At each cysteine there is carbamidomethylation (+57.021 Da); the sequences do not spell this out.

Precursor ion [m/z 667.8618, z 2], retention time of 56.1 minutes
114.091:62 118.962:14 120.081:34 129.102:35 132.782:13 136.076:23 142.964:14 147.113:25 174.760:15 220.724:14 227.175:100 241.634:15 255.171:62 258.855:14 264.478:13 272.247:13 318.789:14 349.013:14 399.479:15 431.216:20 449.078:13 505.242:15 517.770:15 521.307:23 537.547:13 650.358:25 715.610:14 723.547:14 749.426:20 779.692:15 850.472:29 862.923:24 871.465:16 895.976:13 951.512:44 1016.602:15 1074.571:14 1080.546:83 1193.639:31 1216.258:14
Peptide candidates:
1. (ac)-VLETTVEIFNK 99%
Modifications: acetylation on the N-terminus; Matched intensity: 62%; Bonds covered: 9 of 10; Organism: Homo sapiens; Neutral mass: 1333.709 Da; Residues whose order the peaks leave open: I8-F9
Interpreted peaks: 147.113 y1, 521.307 y4, 650.358 y5, 749.426 y6, 850.472 y7, 951.512 y8, 1080.546 y9, 1193.639 y10, 255.171 b2, 1074.571 b9, 129.102 y1-H2O, 114.091 a1, 227.175 a2, 431.216 internal ETTV, 120.081 immonium F

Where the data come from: Source organism: Homo sapiens. Proteolysis: trypsin. Fragmentation | HCD.